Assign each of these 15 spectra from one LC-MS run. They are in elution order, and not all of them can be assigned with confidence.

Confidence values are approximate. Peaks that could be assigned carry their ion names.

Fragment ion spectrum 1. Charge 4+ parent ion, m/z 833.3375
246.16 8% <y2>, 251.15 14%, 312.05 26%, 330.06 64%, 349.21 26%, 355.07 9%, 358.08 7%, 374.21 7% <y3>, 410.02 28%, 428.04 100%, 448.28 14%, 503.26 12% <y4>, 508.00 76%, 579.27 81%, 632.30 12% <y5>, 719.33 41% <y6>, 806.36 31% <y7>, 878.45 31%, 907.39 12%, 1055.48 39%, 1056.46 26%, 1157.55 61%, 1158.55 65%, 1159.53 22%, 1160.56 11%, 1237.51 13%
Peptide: NASNDQSGEGMLGAGTGMDANGNGGNM[+15.9949]SSEEQAR (very weak) / NASNDQSGEGM[+15.9949]LGAGTGMDANGNGGNMSSEEQAR (very weak) / NASNDQSGEGMLGAGTGM[+15.9949]DANGNGGNMSSEEQAR (very weak)
Positional isomers that this scan does not fully resolve.

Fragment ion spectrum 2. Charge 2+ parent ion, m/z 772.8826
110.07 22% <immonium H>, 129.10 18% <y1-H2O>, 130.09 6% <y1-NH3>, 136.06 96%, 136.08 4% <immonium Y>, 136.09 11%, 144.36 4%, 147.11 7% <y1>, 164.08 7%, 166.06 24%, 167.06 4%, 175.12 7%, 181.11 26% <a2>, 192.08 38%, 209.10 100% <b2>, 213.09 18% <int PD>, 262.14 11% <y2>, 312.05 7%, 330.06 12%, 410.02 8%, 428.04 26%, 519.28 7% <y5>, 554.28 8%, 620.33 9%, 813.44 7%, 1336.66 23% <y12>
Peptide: AHPDVELYTASVDK (strong)
Modified residues: none
Backbone bonds with an ion: 4 of 13

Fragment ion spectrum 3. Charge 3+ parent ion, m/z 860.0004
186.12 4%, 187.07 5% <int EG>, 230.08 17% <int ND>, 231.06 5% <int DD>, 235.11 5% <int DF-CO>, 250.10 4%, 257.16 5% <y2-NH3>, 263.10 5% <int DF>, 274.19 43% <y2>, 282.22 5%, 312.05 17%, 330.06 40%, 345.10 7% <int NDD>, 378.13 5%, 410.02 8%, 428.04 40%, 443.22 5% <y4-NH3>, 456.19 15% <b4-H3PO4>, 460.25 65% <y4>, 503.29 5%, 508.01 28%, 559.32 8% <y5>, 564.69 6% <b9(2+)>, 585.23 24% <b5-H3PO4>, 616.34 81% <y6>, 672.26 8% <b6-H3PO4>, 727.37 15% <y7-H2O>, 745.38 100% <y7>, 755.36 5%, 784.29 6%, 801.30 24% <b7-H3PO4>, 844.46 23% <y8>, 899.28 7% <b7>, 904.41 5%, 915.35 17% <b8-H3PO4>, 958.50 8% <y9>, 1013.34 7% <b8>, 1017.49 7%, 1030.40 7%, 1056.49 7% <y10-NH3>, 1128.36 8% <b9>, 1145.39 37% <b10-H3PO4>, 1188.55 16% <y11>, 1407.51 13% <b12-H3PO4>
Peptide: S[+79.9663]RDDESENDDFDDNVEGVGEVR (very strong)
Modified residues: phosphorylation on S1
Backbone bonds with an ion: 11 of 21

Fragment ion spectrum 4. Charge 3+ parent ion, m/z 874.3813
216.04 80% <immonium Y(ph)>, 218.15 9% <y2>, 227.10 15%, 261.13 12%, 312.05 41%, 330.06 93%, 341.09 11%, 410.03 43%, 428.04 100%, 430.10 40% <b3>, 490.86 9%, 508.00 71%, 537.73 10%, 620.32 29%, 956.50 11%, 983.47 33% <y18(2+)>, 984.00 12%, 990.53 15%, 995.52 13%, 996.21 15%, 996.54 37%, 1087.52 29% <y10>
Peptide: ADY[+79.9663]PEPDSLISEHPTEQEAVDAK (weak)

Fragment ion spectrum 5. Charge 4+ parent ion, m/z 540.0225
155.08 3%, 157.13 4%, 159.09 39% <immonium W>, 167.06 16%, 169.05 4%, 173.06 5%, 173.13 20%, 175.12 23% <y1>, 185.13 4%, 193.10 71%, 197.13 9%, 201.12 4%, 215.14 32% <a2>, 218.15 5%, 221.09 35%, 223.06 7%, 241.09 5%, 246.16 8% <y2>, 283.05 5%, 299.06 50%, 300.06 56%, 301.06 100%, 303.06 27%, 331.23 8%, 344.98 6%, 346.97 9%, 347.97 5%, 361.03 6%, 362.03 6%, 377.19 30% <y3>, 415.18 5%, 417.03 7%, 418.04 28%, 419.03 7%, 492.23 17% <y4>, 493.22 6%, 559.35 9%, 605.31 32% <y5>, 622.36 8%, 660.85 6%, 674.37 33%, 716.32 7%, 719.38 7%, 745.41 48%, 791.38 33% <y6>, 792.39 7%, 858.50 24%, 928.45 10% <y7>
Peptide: EIIKDDQHLHHWLDMAR (strong)
Modified residues: none
Backbone bonds with an ion: 7 of 16

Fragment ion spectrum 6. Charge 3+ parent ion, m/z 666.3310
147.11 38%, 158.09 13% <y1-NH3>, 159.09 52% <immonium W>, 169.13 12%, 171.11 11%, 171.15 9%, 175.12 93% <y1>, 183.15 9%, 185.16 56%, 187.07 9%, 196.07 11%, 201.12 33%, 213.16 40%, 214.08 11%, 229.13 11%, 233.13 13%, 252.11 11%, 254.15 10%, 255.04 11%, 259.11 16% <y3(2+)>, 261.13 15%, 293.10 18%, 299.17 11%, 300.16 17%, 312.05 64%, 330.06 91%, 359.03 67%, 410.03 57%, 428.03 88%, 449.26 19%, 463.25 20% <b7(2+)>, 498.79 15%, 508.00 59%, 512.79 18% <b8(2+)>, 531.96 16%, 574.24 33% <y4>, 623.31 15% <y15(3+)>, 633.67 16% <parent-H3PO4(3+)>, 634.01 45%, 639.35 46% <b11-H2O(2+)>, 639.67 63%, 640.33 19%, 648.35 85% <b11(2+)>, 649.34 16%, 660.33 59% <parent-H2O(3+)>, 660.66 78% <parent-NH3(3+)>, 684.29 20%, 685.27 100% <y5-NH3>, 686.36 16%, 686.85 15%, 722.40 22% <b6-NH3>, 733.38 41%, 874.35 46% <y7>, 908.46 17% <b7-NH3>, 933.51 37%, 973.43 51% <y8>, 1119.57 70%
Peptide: ERRPLSWVVGDQGVY[+79.9663]R (strong)
Modified residues: phosphorylation on Y15
Backbone bonds with an ion: 8 of 15

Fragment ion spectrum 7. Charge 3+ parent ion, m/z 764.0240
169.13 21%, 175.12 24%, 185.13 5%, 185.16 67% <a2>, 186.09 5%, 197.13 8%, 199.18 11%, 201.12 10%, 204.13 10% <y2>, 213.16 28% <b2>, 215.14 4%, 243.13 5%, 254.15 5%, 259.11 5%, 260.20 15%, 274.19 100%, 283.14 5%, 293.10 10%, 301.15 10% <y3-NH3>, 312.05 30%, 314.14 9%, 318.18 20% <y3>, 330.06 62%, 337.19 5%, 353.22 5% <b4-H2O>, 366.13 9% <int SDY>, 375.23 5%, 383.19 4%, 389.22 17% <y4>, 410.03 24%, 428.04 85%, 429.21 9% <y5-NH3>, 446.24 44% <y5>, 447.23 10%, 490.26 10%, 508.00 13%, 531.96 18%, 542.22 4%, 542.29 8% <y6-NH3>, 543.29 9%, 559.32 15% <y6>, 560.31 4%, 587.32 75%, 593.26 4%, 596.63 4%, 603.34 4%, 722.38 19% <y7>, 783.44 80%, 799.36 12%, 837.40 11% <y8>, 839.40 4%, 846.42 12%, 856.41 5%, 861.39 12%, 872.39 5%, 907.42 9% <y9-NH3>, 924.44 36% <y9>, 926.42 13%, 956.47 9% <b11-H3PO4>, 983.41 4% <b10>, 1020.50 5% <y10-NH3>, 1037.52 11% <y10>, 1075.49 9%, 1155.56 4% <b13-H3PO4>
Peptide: VIGTATS[+79.9663]ESGAQAISDYLGANGK (very weak) / VIGTAT[+79.9663]SESGAQAISDYLGANGK (very weak) / VIGT[+79.9663]ATSESGAQAISDYLGANGK (very weak) / VIGTATSES[+79.9663]GAQAISDYLGANGK (very weak)
Positional isomers that this scan does not fully resolve.

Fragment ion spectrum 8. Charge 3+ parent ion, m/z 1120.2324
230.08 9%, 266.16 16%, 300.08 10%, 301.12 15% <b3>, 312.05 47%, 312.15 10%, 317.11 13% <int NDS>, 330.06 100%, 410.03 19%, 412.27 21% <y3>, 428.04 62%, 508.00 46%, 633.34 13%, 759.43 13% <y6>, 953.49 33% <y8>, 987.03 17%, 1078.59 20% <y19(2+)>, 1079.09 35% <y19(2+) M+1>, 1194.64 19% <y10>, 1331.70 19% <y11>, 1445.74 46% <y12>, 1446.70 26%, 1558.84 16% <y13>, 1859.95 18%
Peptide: GENDSGSTEVQVALLTAQINHLQGHFAEHKK (strong)
Modified residues: none
Backbone bonds with an ion: 9 of 30

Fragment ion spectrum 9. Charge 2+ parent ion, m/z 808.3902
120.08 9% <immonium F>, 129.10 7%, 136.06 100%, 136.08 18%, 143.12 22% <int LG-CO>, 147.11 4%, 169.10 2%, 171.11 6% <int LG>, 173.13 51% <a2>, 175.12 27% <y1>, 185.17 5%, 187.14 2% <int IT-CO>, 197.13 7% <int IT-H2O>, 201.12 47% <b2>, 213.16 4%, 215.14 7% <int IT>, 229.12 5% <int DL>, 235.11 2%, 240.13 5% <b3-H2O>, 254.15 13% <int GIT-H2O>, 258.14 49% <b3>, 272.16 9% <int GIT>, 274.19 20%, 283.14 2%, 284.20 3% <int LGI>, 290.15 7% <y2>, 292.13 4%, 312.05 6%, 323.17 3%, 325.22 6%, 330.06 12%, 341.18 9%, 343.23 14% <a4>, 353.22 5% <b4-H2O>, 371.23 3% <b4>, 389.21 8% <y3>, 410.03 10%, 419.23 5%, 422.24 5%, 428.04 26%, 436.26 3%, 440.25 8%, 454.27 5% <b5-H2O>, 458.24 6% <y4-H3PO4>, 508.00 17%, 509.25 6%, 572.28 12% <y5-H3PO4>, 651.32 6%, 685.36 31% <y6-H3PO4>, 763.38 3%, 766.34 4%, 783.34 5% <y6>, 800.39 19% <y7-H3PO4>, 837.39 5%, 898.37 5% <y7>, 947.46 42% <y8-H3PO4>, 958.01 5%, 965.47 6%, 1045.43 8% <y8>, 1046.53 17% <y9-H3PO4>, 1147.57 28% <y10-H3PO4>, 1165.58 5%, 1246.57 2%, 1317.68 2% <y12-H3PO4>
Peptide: SLGITVFDLNS[+79.9663]VDR (very strong)
Modified residues: phosphorylation on S11
Backbone bonds with an ion: 9 of 13

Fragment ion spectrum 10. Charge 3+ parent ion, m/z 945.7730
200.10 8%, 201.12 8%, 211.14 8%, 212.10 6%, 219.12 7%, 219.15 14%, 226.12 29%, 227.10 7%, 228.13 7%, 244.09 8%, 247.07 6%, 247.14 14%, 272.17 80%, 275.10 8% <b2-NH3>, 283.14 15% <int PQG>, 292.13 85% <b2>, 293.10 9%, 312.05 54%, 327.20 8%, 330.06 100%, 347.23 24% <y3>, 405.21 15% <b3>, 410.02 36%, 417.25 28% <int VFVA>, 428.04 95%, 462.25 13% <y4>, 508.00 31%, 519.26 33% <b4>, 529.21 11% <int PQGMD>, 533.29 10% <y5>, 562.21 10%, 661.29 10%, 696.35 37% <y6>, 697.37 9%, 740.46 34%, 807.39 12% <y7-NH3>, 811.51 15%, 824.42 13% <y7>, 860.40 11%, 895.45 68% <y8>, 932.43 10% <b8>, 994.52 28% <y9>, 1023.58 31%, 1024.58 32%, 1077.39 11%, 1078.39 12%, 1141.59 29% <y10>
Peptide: YQLNPQGMDTSNMDVFVAQYADTVK (very strong)
Modified residues: none
Backbone bonds with an ion: 12 of 24

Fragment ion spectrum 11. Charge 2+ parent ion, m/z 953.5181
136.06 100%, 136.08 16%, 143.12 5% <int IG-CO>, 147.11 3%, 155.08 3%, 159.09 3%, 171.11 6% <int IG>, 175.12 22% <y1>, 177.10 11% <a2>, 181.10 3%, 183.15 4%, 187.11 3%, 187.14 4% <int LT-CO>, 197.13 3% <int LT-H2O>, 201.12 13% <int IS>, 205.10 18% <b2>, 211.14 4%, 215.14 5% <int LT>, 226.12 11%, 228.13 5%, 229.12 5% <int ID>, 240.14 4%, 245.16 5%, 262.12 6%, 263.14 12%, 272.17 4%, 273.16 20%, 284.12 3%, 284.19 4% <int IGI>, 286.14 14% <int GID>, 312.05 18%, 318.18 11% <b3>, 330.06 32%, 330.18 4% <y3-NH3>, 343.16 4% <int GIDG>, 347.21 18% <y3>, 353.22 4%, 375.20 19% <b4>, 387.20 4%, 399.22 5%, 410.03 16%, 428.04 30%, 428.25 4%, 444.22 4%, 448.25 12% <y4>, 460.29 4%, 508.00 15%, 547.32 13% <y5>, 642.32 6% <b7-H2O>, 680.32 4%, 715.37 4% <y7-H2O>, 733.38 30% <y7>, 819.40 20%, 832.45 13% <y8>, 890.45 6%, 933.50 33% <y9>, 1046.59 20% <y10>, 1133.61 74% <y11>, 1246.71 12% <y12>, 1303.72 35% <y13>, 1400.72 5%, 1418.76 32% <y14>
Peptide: GFIGIDGISLTVGEVTATR (very strong)
Modified residues: none
Backbone bonds with an ion: 15 of 18

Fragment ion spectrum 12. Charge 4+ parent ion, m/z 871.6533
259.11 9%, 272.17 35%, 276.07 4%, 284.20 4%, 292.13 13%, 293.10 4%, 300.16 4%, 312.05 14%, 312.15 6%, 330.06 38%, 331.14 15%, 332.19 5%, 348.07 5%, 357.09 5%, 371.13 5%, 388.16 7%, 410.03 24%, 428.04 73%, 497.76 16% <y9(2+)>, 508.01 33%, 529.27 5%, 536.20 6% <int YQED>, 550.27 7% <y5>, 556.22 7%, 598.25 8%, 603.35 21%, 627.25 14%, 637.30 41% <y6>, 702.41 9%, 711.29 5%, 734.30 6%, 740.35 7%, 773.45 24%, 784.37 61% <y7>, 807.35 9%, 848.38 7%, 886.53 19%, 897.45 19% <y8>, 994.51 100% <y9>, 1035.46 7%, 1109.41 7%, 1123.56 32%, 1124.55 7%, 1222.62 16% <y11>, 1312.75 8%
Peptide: [+42.0106]-M[+15.9949]KYDTSELC[+57.0215]DIYQEDVNVVEPLFSNFGGR (strong)
Modified residues: acetylation on the N-terminus, oxidation on M1 and carbamidomethylation on C9
Backbone bonds with an ion: 6 of 28

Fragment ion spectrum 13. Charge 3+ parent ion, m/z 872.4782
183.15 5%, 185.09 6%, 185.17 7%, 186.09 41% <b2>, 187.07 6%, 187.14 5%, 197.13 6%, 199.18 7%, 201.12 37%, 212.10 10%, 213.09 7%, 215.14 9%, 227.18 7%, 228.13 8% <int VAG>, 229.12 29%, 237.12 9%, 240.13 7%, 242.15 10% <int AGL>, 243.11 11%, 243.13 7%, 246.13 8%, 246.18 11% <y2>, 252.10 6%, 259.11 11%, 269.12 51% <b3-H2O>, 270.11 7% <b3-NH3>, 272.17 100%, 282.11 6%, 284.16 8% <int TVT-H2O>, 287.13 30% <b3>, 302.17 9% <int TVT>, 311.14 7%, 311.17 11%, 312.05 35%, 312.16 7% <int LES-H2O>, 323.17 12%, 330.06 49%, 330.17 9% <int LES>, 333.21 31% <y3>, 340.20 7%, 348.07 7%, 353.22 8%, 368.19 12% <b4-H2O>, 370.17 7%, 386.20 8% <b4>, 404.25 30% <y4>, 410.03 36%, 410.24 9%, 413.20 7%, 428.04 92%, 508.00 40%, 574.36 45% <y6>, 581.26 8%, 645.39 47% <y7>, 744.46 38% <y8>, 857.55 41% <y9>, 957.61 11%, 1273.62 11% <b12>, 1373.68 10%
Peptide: GQTVTLESGDRELC[+57.0215]LVLVAGLASVK (strong)
Modified residues: carbamidomethylation on C14
Backbone bonds with an ion: 11 of 24

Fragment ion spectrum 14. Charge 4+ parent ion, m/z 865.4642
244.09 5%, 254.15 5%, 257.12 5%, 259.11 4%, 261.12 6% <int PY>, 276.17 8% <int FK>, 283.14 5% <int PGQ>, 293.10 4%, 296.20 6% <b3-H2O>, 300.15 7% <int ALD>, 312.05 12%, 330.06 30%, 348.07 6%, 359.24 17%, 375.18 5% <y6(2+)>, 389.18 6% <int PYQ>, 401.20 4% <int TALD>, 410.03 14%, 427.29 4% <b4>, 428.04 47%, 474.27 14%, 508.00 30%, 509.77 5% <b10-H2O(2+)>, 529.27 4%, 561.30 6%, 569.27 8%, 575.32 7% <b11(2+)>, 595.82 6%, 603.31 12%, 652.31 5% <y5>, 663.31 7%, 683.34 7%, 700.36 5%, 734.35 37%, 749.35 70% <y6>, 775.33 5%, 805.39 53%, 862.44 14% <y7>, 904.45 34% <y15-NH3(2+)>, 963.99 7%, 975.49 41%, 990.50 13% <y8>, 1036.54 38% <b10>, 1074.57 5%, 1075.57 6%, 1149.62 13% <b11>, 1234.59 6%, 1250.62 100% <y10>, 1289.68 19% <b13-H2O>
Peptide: VTLLVGHDSNIASLLTALDFKPYQLPGQYER (strong)
Modified residues: none
Backbone bonds with an ion: 8 of 30
Likely also present: ASGGNSILSELSNEC[+57.0215]VAVAMEDALR (3+, m/z 865.08): 359.24 [y3], 474.27 [y4], 603.31 [y5], 700.36 [b8], 734.35 [y6], 805.39 [y7], 975.49 [y9], 1074.57 [y10], 1234.59 [y11]

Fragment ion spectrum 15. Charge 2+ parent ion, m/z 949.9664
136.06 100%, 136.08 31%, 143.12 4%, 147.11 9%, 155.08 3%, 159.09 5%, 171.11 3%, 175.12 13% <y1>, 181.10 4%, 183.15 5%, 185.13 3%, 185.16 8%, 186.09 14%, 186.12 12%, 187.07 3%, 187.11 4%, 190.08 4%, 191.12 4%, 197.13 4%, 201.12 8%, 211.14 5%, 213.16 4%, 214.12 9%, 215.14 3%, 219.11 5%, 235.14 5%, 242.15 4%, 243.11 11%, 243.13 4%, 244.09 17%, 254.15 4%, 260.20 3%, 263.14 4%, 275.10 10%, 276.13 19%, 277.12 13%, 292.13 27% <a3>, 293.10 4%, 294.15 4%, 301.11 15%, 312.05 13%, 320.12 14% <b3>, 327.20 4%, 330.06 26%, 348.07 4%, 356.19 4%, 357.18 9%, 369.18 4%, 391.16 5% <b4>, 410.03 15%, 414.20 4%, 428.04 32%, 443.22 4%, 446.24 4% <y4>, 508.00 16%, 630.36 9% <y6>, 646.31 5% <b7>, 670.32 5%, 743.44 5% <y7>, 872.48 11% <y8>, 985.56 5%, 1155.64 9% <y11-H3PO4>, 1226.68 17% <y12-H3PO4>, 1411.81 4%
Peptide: DGFAALAS[+79.9663]TIEILAAAER (moderate) / DGFAALAST[+79.9663]IEILAAAER (very weak)
Positional isomers that this scan does not fully resolve.

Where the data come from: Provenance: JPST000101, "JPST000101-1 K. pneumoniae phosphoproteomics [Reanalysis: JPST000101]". Sample: Klebsiella pneumoniae. Experimental condition: extract: phosphopeptide enrichment. Proteins were subjected to digestion with trypsin. Note that the instrument was TripleTOF 5600.